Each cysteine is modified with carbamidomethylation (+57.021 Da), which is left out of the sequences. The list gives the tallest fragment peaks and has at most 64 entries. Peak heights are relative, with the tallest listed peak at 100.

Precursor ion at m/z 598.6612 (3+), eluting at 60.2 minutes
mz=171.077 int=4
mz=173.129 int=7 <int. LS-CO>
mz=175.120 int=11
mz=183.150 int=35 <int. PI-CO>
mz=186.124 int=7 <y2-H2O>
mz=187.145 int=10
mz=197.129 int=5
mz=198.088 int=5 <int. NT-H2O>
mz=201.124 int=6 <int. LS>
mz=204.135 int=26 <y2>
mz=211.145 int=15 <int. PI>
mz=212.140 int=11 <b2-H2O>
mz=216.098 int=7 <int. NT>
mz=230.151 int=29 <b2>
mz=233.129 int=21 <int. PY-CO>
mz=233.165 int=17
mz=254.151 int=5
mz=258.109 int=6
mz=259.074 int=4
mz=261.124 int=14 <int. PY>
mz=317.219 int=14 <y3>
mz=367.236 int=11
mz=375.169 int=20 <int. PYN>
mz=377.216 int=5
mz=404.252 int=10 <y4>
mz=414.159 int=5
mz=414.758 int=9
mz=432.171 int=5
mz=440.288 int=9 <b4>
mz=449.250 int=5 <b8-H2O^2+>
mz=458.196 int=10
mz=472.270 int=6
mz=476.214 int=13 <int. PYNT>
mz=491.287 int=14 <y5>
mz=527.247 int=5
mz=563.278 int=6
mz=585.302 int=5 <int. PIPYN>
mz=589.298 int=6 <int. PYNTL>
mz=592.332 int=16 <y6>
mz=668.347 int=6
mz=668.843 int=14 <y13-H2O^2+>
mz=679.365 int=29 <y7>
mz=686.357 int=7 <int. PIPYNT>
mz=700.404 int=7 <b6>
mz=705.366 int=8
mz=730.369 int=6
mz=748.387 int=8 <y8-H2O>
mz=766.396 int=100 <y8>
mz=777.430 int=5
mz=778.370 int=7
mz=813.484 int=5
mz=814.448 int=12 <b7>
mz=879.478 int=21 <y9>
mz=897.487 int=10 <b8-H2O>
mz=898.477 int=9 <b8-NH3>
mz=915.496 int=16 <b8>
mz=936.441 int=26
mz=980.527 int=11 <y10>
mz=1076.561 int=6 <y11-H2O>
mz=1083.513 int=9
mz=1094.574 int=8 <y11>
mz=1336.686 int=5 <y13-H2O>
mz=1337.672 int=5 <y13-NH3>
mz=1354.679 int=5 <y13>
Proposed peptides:
* TKPIPYNTLSSTSSLGK - firm, 99%
Modified residues: none
Elemental formula: C79H132N20O27
Calculated mass: 1792.9571 Da
Error: +2.6 ppm
Share of listed intensity explained: 74%
Backbone bonds with an ion: 12 of 16
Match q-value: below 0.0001

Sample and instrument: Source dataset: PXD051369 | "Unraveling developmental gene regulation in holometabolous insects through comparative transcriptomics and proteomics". The material is from Bombyx mori. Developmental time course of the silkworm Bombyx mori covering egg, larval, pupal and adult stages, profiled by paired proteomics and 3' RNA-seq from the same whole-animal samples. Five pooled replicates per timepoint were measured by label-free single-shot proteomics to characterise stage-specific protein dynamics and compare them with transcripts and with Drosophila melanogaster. Experimental condition: material: whole animal; time: pupa, day 3 post-pupation; stage: pupa. Enzymatic digestion was performed using trypsin. Mass spectrometer: Orbitrap Exploris 480. Fragmentation method: HCD.